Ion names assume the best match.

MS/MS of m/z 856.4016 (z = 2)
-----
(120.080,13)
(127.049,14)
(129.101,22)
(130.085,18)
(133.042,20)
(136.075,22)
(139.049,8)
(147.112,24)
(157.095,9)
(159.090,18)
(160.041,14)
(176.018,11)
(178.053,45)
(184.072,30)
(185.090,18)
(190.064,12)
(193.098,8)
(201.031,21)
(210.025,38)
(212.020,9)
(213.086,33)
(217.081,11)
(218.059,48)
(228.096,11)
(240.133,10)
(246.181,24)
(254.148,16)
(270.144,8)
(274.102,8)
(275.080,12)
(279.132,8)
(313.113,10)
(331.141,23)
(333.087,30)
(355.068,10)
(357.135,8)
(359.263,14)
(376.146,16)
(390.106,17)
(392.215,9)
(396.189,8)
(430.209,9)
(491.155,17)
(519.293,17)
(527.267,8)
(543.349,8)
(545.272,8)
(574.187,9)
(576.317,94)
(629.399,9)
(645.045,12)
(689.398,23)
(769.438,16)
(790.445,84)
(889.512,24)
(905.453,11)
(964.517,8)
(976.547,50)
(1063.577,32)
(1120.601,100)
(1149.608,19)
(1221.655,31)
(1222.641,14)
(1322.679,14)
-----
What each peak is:
147.112 y1
246.181 y2
359.263 y3
519.293 y4
576.317 y5
689.398 y6
790.445 y7
889.512 y8
976.547 y9
1063.577 y10
1120.601 y11
1221.655 y12
1322.679 y13
218.059 b2
275.080 b3
390.106 b4
491.155 b5
129.101 y1-H2O
130.085 y1-NH3
574.187 b6-H2O
190.064 a2
217.081 int. DT
274.102 int. GDT
331.141 int. LGC(cam)
333.087 int. C(cam)GD
430.209 int. GC(cam)LV
133.042 immonium C(cam)
Proposed peptide: GC(cam)GDTTGSSVTLGC(cam)LVK
Estimated probability: 0.99
Other contenders: nothing close
Chemical formula: C68H118N20O27S2
Theoretical neutral mass: 1710.7917 Da
Explained intensity: 59%
Cleavages seen: 15 of 16
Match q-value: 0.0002
Cleavage: one end was not made by the enzyme
Residues the ladder does not order: G1-C2

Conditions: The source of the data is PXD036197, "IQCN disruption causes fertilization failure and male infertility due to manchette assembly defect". The sample derives from Mus musculus. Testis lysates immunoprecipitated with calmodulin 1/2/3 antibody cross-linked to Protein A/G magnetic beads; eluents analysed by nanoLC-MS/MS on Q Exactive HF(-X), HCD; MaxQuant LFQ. The sample: strain: C57BL/6J; material: testis; time: 8 weeks of age; extract: calmodulin immunoprecipitation eluate. The sample was digested using trypsin. The data come from Q Exactive HF. Where isotope peaks gave a fragment's charge, it was converted to its singly charged m/z.